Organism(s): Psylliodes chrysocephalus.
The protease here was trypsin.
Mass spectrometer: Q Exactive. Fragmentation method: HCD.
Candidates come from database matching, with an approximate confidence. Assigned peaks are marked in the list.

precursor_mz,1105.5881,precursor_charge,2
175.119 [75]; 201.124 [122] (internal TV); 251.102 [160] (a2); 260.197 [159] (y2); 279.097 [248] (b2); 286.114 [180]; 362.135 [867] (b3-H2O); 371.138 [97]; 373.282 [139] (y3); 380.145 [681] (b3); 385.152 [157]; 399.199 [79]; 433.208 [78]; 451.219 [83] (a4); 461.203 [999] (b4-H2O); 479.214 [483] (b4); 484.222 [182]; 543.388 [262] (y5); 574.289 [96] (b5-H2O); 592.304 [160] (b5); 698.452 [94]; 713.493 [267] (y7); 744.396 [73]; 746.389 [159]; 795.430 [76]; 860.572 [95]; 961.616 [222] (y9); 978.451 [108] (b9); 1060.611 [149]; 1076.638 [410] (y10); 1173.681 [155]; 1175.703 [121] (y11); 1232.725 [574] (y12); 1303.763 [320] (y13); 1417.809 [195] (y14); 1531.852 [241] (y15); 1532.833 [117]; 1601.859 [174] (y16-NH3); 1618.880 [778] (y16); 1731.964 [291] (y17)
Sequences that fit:
1. DYTVISNNAGVDTFGLGLLLK (0.99)
Modifications: none
Chemical formula: C100H160N24O32
Share of listed intensity explained: 82%
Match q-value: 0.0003
Residues whose order the peaks leave open: D1-Y2, T13-F14, G15-L16, G17-L18, L20-K21